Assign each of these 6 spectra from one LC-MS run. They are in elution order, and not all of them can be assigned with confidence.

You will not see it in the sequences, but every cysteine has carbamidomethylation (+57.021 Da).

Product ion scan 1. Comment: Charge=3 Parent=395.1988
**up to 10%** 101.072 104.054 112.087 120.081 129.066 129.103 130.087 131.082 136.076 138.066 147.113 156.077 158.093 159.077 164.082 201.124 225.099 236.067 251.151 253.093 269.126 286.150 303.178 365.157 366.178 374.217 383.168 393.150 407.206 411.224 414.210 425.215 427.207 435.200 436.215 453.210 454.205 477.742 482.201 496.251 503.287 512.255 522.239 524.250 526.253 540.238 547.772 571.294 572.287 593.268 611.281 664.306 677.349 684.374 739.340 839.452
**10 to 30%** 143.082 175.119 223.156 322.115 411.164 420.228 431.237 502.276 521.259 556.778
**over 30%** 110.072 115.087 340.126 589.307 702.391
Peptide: AASDHISAGAQR (firm, 99%)
Matched peaks: 101.07 -> immonium Q; 110.07 -> immonium H; 112.09 -> immonium R-NH3; 115.09 -> a2+; 129.07 -> internal AG; 131.08 -> internal AS-CO; 143.08 -> b2+; 158.09 -> y1-NH3+; 159.08 -> internal AS; 175.12 -> y1+; 201.12 -> internal IS; 223.16 -> internal HI-CO; 225.10 -> internal DH-CO; 251.15 -> internal HI; 253.09 -> internal DH; 286.15 -> y2-NH3+; 303.18 -> y2+; 322.12 -> internal SDH-H2O; 340.13 -> internal SDH; 366.18 -> internal DHI; 374.22 -> y3+; 411.16 -> internal ASDH; 411.22 -> y8-H2O++; 414.21 -> y4-NH3+; 420.23 -> y8++; 431.24 -> y4+; 453.21 -> internal SDHI; 454.21 -> a5+; 477.74 -> y9++; 482.20 -> b5+; 502.28 -> y5+; 512.26 -> y10-H2O++; 521.26 -> y10++; 547.77 -> y11-H2O++; 556.78 -> y11++; 571.29 -> y6-H2O+; 589.31 -> y6+; 664.31 -> b7-H2O+; 684.37 -> y7-H2O+; 702.39 -> y7+; 839.45 -> y8+

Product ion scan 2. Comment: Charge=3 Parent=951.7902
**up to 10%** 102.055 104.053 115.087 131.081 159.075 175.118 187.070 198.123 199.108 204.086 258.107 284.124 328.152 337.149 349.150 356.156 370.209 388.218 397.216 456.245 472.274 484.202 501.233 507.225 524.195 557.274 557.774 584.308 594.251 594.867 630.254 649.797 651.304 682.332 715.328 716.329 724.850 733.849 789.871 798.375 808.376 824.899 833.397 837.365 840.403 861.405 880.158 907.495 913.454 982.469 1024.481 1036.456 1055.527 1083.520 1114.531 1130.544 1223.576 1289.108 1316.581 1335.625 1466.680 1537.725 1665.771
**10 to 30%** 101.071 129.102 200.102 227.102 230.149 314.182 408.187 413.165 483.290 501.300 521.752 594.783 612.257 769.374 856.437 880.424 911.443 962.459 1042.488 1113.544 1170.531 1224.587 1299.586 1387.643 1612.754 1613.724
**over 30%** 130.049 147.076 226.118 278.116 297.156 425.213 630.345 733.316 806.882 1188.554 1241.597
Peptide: SATKLEPEGEAQPQAQPETKPEGTAMQ (firm, 99%)
Matched peaks: 101.07 -> immonium Q; 102.06 -> immonium E; 104.05 -> immonium M; 130.05 -> y1-NH3+; 131.08 -> a2+; 147.08 -> y1+; 159.08 -> b2+; 187.07 -> internal EG; 198.12 -> internal QP-CO; 199.11 -> internal EP-CO; 200.10 -> internal AQ; 226.12 -> internal QP; 227.10 -> internal EP; 230.15 -> internal TK; 258.11 -> internal GEA; 278.12 -> y2+; 284.12 -> internal PEG; 297.16 -> internal AQP; 328.15 -> internal PET; 349.15 -> y3+; 370.21 -> b4-H2O+; 388.22 -> b4+; 413.17 -> internal EPEG; 425.21 -> internal AQPQ; 456.25 -> internal PETK; 472.27 -> internal TKLE; 483.29 -> b5-H2O+; 484.20 -> internal PEGEA; 501.30 -> b5+; 507.23 -> y5+; 521.75 -> b10++; 557.27 -> b11++; 557.77 -> b11++ isotope; 594.78 -> y11++; 612.26 -> internal PEGEAQ; 630.35 -> b6+; 649.80 -> y12-H2O++; 651.30 -> internal PQAQPE; 724.85 -> b14-H2O++; 733.32 -> y7+; 733.85 -> b14++; 769.37 -> b15++; 798.38 -> y15-NH3++; 806.88 -> y15++; 824.90 -> b16-NH3++; 833.40 -> b16++; 856.44 -> b8+; 861.41 -> y8+; 913.45 -> b9+; 962.46 -> y9+; 1024.48 -> b10-H2O+; 1042.49 -> b10+; 1113.54 -> b11+; 1170.53 -> y11-H2O+; 1188.55 -> y11+; 1223.58 -> b12-H2O+; 1224.59 -> b12-NH3+; 1241.60 -> b12+; 1289.11 -> y24-NH3++; 1299.59 -> y12-NH3+; 1387.64 -> y13+; 1537.73 -> b15+; 1612.75 -> y15+

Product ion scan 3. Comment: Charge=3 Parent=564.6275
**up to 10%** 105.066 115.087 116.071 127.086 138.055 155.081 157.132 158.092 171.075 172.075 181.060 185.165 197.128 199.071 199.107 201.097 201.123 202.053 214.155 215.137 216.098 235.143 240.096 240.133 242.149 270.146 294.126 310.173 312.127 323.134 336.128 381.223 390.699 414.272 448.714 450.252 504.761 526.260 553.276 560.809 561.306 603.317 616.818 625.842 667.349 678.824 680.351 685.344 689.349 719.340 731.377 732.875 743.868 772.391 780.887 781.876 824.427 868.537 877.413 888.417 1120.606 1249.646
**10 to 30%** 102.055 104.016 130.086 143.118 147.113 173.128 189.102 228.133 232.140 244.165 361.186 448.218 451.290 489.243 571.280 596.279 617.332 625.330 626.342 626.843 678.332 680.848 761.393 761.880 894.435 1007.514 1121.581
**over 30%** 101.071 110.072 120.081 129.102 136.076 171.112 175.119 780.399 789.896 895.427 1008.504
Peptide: LGGSQQLLN[+0.9840]YKQEGR (firm, 98%)
Matched peaks: 101.07 -> immonium Q; 102.06 -> immonium E; 136.08 -> immonium Y; 143.12 -> a2+; 158.09 -> y1-NH3+; 171.11 -> b2+; 175.12 -> y1+; 214.16 -> internal QL-CO; 216.10 -> internal SQ; 228.13 -> b3+; 232.14 -> y2+; 242.15 -> internal QL; 361.19 -> y3+; 390.70 -> y6++; 448.22 -> y7++; 489.24 -> y4+; 504.76 -> y8++; 553.28 -> b6-H2O+; 561.31 -> y9++; 571.28 -> b6+; 616.82 -> y10-NH3++; 617.33 -> y5+; 625.33 -> y10++; 667.35 -> b7-NH3+; 680.35 -> y11-H2O++; 680.85 -> y11-NH3++; 689.35 -> y11++; 732.88 -> y12++; 761.39 -> y13++; 780.40 -> y6+; 780.89 -> y14-H2O++; 789.90 -> y14++; 877.41 -> y7-H2O+; 895.43 -> y7+; 1008.50 -> y8+; 1121.58 -> y9+; 1249.65 -> y10+

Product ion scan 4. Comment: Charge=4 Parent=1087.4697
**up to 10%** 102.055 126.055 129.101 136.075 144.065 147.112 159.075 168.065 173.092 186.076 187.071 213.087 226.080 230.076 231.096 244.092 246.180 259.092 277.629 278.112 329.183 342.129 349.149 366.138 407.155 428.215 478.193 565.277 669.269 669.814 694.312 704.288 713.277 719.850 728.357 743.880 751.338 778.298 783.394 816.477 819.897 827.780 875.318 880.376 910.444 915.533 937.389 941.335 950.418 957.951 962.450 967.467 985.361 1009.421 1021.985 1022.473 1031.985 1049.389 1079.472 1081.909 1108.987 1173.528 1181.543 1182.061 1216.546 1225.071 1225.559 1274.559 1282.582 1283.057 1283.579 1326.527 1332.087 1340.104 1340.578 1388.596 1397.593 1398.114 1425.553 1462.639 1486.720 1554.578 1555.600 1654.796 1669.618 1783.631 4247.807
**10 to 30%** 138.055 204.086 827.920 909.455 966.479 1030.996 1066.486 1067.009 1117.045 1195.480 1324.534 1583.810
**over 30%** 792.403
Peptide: DAGLAHEGEGEEETENN[+0.9840]DSETAENYAPPETEDVSNRNVVK (fair, 80%); alternatively DAGLAHEGEGEEETEN[+0.9840]NDSETAENYAPPETEDVSNRNVVK (speculative, 15%)
Matched peaks (first sequence): 102.06 -> immonium E; 129.10 -> y1-H2O+; 136.08 -> immonium Y; 147.11 -> y1+; 159.08 -> a2+; 173.09 -> internal TA; 187.07 -> b2+; 213.09 -> internal ET-H2O; 226.08 -> b3-H2O+; 230.08 -> internal NN[+0.9840]; 231.10 -> internal ET; 244.09 -> b3+; 246.18 -> y2+; 259.09 -> internal EE; 278.11 -> internal NY; 349.15 -> internal NYA; 407.16 -> internal ENY; 428.22 -> b5+; 478.19 -> internal AENY; 565.28 -> b6+; 669.27 -> internal PPETED; 694.31 -> b7+; 704.29 -> b14-H2O++; 743.88 -> y13++; 751.34 -> b8+; 783.39 -> y14-H2O++; 792.40 -> y14++; 816.48 -> y7+; 827.92 -> y15++; 880.38 -> b9+; 909.46 -> y16++; 915.53 -> y8+; 937.39 -> b10+; 941.34 -> b18-NH3++; 957.95 -> y17-NH3++; 966.48 -> y17++; 1021.99 -> y18-H2O++; 1022.47 -> y18-NH3++; 1031.00 -> y18++; 1049.39 -> b20-NH3++; 1117.05 -> y20++; 1181.54 -> y21++; 1195.48 -> b12+; 1216.55 -> y22-NH3++; 1225.07 -> y22++; 1282.58 -> y23++; 1324.53 -> b13+; 1340.10 -> y24++; 1388.60 -> y25-NH3++; 1425.55 -> b14+; 1486.72 -> y13+; 1583.81 -> y14+

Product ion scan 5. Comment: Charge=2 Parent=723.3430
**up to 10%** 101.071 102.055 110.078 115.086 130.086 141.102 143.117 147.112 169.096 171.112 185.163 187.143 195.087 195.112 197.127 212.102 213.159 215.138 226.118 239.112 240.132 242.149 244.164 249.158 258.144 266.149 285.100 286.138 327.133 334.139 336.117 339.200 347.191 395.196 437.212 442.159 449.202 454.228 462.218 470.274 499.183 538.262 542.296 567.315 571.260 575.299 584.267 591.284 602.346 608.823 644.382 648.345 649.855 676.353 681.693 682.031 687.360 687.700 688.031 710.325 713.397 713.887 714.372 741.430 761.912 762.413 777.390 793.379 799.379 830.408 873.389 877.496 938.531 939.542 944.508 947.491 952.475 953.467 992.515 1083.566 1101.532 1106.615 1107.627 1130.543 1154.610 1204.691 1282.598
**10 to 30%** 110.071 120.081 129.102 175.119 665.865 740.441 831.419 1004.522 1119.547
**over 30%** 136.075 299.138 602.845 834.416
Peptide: YYDGLGTTLDAEK (firm, 99%)
Matched peaks: 102.06 -> immonium E; 129.10 -> y1-H2O+; 130.09 -> y1-NH3+; 136.08 -> immonium Y; 143.12 -> internal GL-CO; 147.11 -> y1+; 171.11 -> internal GL; 187.14 -> internal TL-CO; 197.13 -> internal TL-H2O; 215.14 -> internal TL; 258.14 -> y2-H2O+; 286.14 -> internal DGL; 299.14 -> a2+; 327.13 -> b2+; 336.12 -> internal YDG; 347.19 -> y3+; 442.16 -> b3+; 449.20 -> internal YDGL; 462.22 -> y4+; 499.18 -> b4+; 575.30 -> y5+; 676.35 -> y6+; 777.39 -> y7+; 834.42 -> y8+; 947.49 -> y9+; 1004.52 -> y10+; 1101.53 -> y11-H2O+; 1119.55 -> y11+; 1282.60 -> y12+
Further peaks fit a co-eluting peptide: LPQLDHPNLIQR [z=2] - 175.12 -> y1+; 339.20 -> b3+; 567.32 -> b5+; 740.44 -> y6+; 877.50 -> y7+

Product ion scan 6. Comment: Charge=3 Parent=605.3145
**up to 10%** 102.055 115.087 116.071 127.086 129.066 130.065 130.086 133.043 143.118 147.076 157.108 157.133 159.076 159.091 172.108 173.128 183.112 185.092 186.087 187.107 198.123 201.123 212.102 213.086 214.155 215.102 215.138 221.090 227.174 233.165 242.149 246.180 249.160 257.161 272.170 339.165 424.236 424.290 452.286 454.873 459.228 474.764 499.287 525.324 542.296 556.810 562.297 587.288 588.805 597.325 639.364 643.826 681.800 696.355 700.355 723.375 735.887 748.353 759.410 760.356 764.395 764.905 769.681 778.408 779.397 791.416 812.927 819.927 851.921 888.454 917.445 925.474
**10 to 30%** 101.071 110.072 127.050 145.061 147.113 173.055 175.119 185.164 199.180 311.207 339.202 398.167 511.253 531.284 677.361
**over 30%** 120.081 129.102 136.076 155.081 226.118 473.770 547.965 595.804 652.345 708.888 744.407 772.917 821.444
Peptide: GDPGALLEDVAHNPRPR (firm, 99%)
Matched peaks: 102.06 -> immonium E; 110.07 -> immonium H; 127.09 -> internal PG-CO; 145.06 -> a2+; 155.08 -> internal PG; 157.11 -> y1-H2O+; 173.06 -> b2+; 175.12 -> y1+; 185.09 -> internal DP-CO; 187.11 -> internal DV-CO; 199.18 -> internal LL-CO; 212.10 -> internal NP; 213.09 -> internal DP; 215.10 -> internal DV; 226.12 -> internal PGA; 227.17 -> internal LL; 242.15 -> internal GAL; 272.17 -> y2+; 339.20 -> internal PGAL; 398.17 -> b5+; 424.24 -> y7++; 452.29 -> internal PGALL; 473.77 -> y8++; 511.25 -> b6+; 525.32 -> y4+; 531.28 -> y9++; 547.97 -> y15+++; 587.29 -> y10-NH3++; 595.80 -> y10++; 639.36 -> y5+; 652.35 -> y11++; 708.89 -> y12++; 735.89 -> y13-NH3++; 744.41 -> y13++; 772.92 -> y14++; 812.93 -> y15-NH3++; 821.44 -> y15++
Further peaks fit a co-eluting peptide: AGGVFTPGAAFSK [z=2] - 129.07 -> b2+; 147.11 -> y1+; 186.09 -> b3+; 677.36 -> y7+; 778.41 -> y8+; 925.47 -> y9+

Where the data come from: Species of origin: Homo sapiens. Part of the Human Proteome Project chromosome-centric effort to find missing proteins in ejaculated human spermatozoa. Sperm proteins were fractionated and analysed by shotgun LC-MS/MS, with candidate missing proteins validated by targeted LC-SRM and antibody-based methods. Conditions of this sample: material: ejaculated spermatozoa. Note that fragmentation was by HCD.